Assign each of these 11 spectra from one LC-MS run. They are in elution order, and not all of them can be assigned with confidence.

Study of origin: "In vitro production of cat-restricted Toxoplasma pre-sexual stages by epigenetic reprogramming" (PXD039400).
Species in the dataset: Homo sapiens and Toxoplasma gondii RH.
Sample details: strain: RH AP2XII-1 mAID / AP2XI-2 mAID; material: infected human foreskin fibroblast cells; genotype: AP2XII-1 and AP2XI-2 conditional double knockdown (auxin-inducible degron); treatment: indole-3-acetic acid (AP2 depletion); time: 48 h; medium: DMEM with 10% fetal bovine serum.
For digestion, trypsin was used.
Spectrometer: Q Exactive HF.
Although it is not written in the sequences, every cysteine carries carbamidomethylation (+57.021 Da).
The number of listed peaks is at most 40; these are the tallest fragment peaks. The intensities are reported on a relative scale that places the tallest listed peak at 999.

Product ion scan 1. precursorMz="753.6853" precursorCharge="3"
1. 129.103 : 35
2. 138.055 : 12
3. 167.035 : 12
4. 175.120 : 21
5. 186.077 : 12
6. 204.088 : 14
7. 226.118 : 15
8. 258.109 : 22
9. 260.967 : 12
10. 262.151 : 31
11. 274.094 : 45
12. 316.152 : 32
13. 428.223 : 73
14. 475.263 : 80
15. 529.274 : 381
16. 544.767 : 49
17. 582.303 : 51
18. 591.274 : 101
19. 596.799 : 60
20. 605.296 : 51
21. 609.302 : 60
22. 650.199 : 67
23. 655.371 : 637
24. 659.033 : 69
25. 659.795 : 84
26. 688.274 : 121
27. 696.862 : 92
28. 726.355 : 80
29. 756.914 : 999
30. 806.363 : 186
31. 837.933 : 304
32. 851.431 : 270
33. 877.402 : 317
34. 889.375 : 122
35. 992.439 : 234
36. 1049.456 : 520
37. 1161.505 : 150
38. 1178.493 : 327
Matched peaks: 175.120 (y1), 226.118 (internal-PQ), 258.109 (internal-QE), 262.151 (y2), 316.152 (internal-VDT), 428.223 (b4), 529.274 (b5), 591.274 (y5), 605.296 (b11 2+), 609.302 (b6-NH3), 806.363 (y7), 851.431 (b8), 877.402 (y8), 992.439 (y9), 1049.456 (y10), 1178.493 (y11)
Ranking:
1) RGVDTPPQTQEGDASQAEESR as its M+1 isotope	very strong
Monoisotopic mass: 2257.0207 Da
Matched intensity: 46%
Observed mass: 2258.034 Da (M+1 peak)

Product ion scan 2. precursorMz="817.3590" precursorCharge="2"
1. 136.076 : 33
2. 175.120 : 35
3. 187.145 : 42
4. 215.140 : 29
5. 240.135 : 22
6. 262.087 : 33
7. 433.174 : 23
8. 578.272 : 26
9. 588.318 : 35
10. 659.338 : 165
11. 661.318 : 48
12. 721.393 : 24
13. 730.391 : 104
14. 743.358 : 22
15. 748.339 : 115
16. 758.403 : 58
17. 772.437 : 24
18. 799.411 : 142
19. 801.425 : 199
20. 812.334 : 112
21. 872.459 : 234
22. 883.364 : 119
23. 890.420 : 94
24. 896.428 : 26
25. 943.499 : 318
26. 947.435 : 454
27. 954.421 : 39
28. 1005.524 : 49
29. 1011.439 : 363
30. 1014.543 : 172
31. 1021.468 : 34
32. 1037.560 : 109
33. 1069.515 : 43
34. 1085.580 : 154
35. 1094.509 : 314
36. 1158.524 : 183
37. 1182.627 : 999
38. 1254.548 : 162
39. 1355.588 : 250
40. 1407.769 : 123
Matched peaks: 175.120 (y1), 187.145 (a2), 215.140 (b2), 578.272 (y4), 748.339 (y6-CH4SO), 812.334 (y6), 883.364 (y7), 890.420 (y8-CH4SO), 947.435 (y9-CH4SO), 954.421 (y8), 1011.439 (y9), 1094.509 (y10-CH4SO), 1355.588 (y12-CH4SO)
Ranking:
1) TITCFGAASM(ox)QGW(diox)R	weak
Observed mass: 1632.703 Da

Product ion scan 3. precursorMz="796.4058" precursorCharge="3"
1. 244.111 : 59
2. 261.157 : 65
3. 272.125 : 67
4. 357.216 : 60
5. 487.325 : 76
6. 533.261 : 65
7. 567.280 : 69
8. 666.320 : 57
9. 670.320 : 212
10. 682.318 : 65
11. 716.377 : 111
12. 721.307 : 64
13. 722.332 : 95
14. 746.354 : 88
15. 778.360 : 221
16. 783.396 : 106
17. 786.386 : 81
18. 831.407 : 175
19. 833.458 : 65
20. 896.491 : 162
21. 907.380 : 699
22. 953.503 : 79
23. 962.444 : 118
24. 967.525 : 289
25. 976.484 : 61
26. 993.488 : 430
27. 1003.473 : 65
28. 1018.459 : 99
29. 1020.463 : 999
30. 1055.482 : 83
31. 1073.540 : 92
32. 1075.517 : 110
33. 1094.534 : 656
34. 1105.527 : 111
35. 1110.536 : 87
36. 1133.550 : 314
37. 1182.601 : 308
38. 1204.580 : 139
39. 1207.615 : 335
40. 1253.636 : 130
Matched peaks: 533.261 (y4), 567.280 (b9 2+), 670.320 (y5), 783.396 (y6), 896.491 (y7), 907.380 (b7), 967.525 (y8), 1020.463 (b8), 1133.550 (b9), 1182.601 (y10), 1204.580 (b10), 1253.636 (y11)
Ranking:
1) FRSEEEELLASQALLHEQEK as its M+1 isotope	strong
Monoisotopic mass: 2385.1812 Da
Matched intensity: 49%
Observed mass: 2386.196 Da (M+1 peak)

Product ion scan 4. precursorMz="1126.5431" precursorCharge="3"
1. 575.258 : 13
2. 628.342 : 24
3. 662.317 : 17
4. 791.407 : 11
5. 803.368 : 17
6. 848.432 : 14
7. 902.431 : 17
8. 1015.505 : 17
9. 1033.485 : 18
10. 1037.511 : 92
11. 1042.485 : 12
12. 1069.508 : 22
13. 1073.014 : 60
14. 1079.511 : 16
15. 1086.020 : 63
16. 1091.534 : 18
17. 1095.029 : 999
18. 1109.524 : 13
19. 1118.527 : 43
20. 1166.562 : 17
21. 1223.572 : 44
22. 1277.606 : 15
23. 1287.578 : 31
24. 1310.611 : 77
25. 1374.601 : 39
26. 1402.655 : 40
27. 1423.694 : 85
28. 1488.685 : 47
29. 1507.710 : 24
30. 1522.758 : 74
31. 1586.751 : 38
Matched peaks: 575.258 (y11 2+), 1033.485 (y21-NH3 2+), 1091.534 (y22 2+), 1287.578 (y13-H2O), 1402.655 (y14), 1586.751 (y16)
Ranking:
1) EPLAGSLEVPSDVHSGQSALPGVGGAEETDDVTR as its M+1 isotope	very weak
2) EPLAGSLEVPSDVHSGQ(deam)SALPGVGGAEETDDVTR	very weak
3) NVDATSQSRLASCDGSFSSLFSRNQTSLVSR	very weak
Observed mass: 3376.607 Da (M+1 peak)

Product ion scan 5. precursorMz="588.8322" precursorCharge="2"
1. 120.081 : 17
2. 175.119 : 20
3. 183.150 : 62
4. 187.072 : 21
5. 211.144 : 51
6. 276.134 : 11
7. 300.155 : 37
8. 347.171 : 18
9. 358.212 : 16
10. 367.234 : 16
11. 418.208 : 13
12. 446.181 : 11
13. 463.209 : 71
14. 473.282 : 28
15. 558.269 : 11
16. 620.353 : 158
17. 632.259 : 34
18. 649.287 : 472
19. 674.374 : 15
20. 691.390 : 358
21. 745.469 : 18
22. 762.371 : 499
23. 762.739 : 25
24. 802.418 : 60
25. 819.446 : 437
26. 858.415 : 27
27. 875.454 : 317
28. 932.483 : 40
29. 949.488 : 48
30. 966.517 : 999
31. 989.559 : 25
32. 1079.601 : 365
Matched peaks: 120.081 (immonium F), 175.119 (y1), 183.150 (a2), 211.144 (b2), 276.134 (internal-FQ), 347.171 (internal-FQA), 358.212 (b3), 418.208 (internal-QAFA), 473.282 (y4), 620.353 (y5), 691.390 (y6), 802.418 (y7-NH3), 819.446 (y7), 949.488 (y8-NH3), 966.517 (y8), 1079.601 (y9)
Ranking:
1) PLFQAFAQVR	very strong
Monoisotopic mass: 1175.6451 Da
Mass error: +4.0 ppm
Matched intensity: 62%
Observed mass: 1175.650 Da

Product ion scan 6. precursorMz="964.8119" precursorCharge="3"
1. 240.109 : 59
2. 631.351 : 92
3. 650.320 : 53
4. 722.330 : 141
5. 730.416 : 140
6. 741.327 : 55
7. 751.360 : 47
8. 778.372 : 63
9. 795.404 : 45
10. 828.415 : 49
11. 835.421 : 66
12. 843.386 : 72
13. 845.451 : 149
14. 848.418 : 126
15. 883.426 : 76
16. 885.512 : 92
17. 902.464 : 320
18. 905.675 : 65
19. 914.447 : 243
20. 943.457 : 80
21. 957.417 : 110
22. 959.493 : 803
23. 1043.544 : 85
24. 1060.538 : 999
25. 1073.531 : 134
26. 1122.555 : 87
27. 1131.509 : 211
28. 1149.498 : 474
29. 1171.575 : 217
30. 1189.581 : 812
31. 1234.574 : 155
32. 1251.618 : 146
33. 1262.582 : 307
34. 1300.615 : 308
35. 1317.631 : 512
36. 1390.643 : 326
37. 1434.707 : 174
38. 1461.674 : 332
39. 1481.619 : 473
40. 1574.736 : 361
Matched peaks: 631.351 (y6), 650.320 (y13-H2O 2+), 722.330 (b13-H2O 2+), 730.416 (y7), 828.415 (y8-NH3), 845.451 (y8), 902.464 (y9), 959.493 (y10), 1060.538 (y11), 1149.498 (b10), 1171.575 (y12-H2O), 1189.581 (y12), 1262.582 (b11), 1300.615 (y13-NH3), 1317.631 (y13), 1390.643 (b12), 1461.674 (b13)
Ranking:
1) EMGFIDRDANIQALQETGGDVNAAISR as its M+1 isotope	strong
Monoisotopic mass: 2890.3879 Da
Matched intensity: 67%
Observed mass: 2891.414 Da (M+1 peak)

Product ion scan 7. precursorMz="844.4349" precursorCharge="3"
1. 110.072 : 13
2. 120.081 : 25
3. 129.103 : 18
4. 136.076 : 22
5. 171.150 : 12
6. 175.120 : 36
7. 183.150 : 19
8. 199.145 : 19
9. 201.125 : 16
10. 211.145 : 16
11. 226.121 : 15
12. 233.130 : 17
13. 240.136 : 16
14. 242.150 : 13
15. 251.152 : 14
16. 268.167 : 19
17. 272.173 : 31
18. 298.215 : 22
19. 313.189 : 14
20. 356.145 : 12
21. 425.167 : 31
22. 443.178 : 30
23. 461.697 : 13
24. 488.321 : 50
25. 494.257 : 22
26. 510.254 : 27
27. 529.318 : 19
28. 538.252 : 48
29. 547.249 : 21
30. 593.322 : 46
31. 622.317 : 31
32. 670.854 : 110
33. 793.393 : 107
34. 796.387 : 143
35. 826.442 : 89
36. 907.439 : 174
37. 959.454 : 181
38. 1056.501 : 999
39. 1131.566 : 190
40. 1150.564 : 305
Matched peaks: 110.072 (immonium H), 120.081 (immonium F), 129.103 (y1-H2O), 136.076 (immonium Y), 183.150 (internal-PI-CO), 211.145 (internal-PI), 251.152 (b2), 268.167 (internal-GPI), 494.257 (b4), 510.254 (y4), 547.249 (internal-PYSAQ), 593.322 (b5), 793.393 (b7), 796.387 (y7), 907.439 (b8), 959.454 (y8), 1056.501 (y9), 1131.566 (y21-NH3 2+), 1150.564 (b11)
Ranking:
1) IHGWVEANVSGPIIPYSAQFESK as its M+2 isotope	strong
Monoisotopic mass: 2528.2700 Da
Matched intensity: 79%
Observed mass: 2530.283 Da (M+2 peak)

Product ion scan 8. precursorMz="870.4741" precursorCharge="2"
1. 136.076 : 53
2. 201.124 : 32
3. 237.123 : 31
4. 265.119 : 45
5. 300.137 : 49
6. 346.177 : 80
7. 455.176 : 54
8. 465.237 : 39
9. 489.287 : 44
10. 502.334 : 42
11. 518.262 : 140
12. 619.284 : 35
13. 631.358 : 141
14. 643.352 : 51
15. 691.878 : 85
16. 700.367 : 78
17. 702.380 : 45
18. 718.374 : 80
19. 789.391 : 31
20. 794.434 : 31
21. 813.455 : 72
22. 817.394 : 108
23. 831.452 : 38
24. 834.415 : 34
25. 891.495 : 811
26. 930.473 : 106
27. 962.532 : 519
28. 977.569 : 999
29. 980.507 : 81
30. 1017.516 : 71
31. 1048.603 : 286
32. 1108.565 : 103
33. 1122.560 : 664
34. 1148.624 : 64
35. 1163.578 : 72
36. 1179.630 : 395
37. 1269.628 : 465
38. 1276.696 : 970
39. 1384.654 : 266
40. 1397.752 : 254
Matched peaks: 643.352 (y12 2+), 691.878 (y13 2+), 980.507 (b9), 1108.565 (b10), 1148.624 (y11), 1179.630 (b11)
Ranking:
1) GIVSPHEFLQAVGVASK as its M+1 isotope	very weak
2) IPGVSPNIQARFGGGGGR	very weak
Observed mass: 1738.934 Da (M+1 peak)

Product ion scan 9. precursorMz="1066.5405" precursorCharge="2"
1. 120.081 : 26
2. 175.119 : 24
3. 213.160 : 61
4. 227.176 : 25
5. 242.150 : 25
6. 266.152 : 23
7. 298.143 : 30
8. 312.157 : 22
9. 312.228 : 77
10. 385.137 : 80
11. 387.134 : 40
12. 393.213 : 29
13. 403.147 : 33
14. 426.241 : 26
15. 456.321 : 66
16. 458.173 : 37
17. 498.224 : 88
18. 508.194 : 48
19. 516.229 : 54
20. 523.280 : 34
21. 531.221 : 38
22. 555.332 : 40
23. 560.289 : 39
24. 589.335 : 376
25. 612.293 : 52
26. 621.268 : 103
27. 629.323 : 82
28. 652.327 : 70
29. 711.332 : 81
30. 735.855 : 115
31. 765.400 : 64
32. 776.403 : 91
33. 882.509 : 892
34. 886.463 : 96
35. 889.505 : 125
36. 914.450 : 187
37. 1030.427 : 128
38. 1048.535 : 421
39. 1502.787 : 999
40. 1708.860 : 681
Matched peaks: 120.081 (immonium F), 227.176 (internal-LL), 385.137 (b4-H2O), 403.147 (b4), 498.224 (b5-H2O), 516.229 (b5), 589.335 (y5), 621.268 (internal-PSCYL), 882.509 (y8), 1502.787 (y13)
Ranking:
1) DAESLLPSCYLPPVPPTFK as its M+1 isotope	strong
Monoisotopic mass: 2130.0707 Da
Matched intensity: 48%
Observed mass: 2131.066 Da (M+1 peak)

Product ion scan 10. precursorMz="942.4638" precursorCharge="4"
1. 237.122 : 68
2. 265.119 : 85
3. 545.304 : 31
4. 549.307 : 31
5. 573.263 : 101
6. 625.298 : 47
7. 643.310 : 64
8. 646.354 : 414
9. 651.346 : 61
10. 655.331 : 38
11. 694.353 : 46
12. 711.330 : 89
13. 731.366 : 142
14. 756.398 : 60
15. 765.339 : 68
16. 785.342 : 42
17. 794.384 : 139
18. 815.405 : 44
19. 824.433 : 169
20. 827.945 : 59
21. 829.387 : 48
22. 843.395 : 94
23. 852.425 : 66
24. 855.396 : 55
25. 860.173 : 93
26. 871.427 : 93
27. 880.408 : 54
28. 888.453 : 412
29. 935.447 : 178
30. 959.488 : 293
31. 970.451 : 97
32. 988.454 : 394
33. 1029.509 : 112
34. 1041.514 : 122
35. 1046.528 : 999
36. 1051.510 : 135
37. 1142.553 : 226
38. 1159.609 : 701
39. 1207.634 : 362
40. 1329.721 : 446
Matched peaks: 237.122 (a2), 265.119 (b2), 549.307 (y5), 646.354 (y6), 756.398 (y7-H2O), 871.427 (y8-NH3), 888.453 (y8), 959.488 (y9), 1029.509 (y10-NH3), 1046.528 (y10), 1159.609 (y11), 1329.721 (y13)
Ranking:
1) TYLPASASSAASSSPYSEGGAFYALGLISANQPSTSVR as its M+1 isotope	weak
Observed mass: 3765.826 Da (M+1 peak)

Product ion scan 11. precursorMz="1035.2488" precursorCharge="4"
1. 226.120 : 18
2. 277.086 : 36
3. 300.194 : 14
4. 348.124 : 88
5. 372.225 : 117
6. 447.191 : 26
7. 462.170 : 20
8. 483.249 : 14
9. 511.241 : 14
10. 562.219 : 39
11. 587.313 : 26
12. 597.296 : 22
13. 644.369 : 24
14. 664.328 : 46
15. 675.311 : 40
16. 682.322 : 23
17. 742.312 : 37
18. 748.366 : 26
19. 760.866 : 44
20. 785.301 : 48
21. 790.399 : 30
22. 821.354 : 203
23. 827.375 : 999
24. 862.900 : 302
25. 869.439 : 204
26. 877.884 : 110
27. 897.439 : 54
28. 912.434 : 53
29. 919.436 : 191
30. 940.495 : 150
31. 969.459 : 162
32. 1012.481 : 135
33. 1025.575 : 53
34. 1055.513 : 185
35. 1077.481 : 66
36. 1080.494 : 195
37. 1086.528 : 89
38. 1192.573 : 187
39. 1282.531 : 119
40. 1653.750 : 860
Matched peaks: 226.120 (internal-QP), 277.086 (b2), 300.194 (internal-SVL), 348.124 (b3), 372.225 (y3), 447.191 (b4), 562.219 (b5), 587.313 (y5), 675.311 (b6), 821.354 (b15 2+), 827.375 (y15 2+), 862.900 (y16 2+), 869.439 (y8), 877.884 (b16 2+), 919.436 (y17 2+), 940.495 (y9), 1012.481 (y19 2+), 1055.513 (y10), 1192.573 (y11), 1653.750 (y15)
Ranking:
1) M(ox)EAVDISEAEKYSGDLIVFSVLAPGCFHDAPNASQPQK as its M+1 isotope	strong
Monoisotopic mass: 4135.9507 Da
Matched intensity: 78%
Observed mass: 4136.966 Da (M+1 peak)